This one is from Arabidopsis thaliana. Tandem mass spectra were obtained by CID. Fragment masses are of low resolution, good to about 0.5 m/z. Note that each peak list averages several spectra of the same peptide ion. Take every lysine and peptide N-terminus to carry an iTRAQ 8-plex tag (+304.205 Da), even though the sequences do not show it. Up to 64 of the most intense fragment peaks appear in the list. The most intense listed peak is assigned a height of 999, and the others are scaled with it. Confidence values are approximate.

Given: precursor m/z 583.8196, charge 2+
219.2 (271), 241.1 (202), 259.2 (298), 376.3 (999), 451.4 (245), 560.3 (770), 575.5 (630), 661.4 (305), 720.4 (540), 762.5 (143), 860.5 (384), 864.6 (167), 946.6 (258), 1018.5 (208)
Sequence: AALESDTR
Confidence: good, 90%
Modifications: only the fixed ones; Bonds covered: 3 of 7; Source protein: Enoyl-[acyl-carrier-protein] reductase [NADH], chloroplastic (MOD1, Q9SLA8); Location: 283-290; Species: Arabidopsis thaliana; Residues the ladder does not order: E4-R8
Fragment annotation:
219.2 271 ?
241.1 202 ?
259.2 298 y2-NH3
376.3 999 b1
451.4 245 ?
560.3 770 b3
575.5 630 ?
661.4 305 ?
720.4 540 y6
762.5 143 ?
860.5 384 ?
864.6 167 ?
946.6 258 ?
1018.5 208 ?